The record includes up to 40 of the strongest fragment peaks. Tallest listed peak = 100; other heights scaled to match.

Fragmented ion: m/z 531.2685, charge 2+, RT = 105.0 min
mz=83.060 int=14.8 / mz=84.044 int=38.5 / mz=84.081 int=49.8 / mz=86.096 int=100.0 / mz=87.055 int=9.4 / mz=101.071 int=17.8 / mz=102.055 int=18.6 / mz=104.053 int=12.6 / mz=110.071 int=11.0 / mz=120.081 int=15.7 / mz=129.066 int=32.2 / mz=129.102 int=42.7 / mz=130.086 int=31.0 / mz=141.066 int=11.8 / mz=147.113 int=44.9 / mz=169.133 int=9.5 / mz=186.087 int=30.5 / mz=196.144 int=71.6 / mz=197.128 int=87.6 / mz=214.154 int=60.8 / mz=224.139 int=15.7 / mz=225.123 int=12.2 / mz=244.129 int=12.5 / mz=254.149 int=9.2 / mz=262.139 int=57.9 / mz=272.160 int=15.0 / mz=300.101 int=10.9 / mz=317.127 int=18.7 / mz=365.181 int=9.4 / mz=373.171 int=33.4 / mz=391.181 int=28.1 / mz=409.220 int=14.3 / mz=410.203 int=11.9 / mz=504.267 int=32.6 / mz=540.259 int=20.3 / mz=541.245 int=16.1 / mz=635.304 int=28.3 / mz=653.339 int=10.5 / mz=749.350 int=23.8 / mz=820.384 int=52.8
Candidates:
  QIANMLEDK (very high)
Formula: C44H76N12O16S; Calculated monoisotopic mass: 1060.5223 Da; Matched intensity: 74%; Bond coverage: 7 of 8; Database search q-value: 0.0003; Precursor neutral mass: 1060.522 Da
Identified fragments:
- 84.044: imm E-H2O
- 84.081: imm K-NH3
- 86.096: imm L/I
- 87.055: imm N
- 101.071: a1
- 102.055: imm E
- 104.053: imm M
- 129.102: y1-H2O
- 130.086: y1-NH3
- 147.113: y1
- 186.087: internal AN
- 214.154: a2
- 224.139: b2-H2O
- 225.123: b2-NH3
- 244.129: y2-H2O
- 262.139: y2
- 317.127: internal ANM
- 373.171: y3-H2O
- 391.181: y3
- 409.220: b4-H2O
- 410.203: b4-NH3
- 504.267: y4
- 540.259: b5-H2O
- 541.245: b5-NH3
- 635.304: y5
- 653.339: b6-H2O
- 749.350: y6
- 820.384: y7

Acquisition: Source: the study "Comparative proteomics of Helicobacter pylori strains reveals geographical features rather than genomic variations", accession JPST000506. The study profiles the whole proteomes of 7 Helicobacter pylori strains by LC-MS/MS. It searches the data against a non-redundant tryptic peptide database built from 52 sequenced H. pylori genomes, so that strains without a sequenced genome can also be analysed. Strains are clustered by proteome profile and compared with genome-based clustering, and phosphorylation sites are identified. Sample details: organism: Helicobacter pylori. enzyme=trypsin.